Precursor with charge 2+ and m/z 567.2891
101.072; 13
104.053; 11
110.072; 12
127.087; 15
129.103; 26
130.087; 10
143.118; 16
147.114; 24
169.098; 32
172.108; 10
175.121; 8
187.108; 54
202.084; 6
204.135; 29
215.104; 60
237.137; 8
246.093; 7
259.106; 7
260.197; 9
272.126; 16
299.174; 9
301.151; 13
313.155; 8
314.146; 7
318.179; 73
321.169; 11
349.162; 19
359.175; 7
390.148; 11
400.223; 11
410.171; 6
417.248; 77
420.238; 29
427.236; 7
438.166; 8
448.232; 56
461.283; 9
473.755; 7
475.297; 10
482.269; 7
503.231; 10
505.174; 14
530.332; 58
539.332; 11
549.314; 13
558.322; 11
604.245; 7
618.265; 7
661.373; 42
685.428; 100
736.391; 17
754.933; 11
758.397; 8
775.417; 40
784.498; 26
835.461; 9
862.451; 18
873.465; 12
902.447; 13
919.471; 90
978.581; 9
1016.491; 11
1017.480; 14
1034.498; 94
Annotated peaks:
147.114,y1
204.135,y2
318.179,y3
417.248,y4
530.332,y5
661.373,y6
775.417,y7
862.451,y8
919.471,y9
1034.498,y10
215.104,b2
272.126,b3
604.245,b6
129.103,y1-H2O
130.087,y1-NH3
301.151,y3-NH3
400.223,y4-NH3
758.397,y7-NH3
902.447,y9-NH3
1016.491,y10-H2O
1017.480,y10-NH3
187.108,a2
202.084,internal-SN
246.093,internal-NM
259.106,internal-GSN
359.175,internal-NMI
390.148,internal-GSNM
104.053,imm M
Assignment: VDGSNMIVNGK
Posterior probability: 99%
Chemical formula: C46H80N14O17S
Calculated monoisotopic mass: 1132.5547 Da
Error: +7.9 ppm
Backbone bonds with an ion: 10 of 10
Protein match: Glyceraldehyde-3-phosphate dehydrogenase (DEACI_2591, A0A8S0X5T8)
Protein positions: 61-71
Likely interfering peptide: GPGHVPLSQLK, charge 2, m/z 566.83; its peaks: y2 260.197, b4 349.162, b5 448.232, y6 685.428, y7 784.498, b9 873.465, y9 978.581

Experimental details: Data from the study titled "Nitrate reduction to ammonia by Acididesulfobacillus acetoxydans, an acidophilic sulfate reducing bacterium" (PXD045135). Source species: Acididesulfobacillus acetoxydans. Conditions of this sample: strain: DSM 29876; material: cells; medium: anoxic basal medium with glycerol and yeast extract; time: mid-exponential phase; treatment: sulfate as electron acceptor (20 mM sulfate). Digestion: trypsin. Instrument: Orbitrap Exploris 480 (fragmentation by HCD).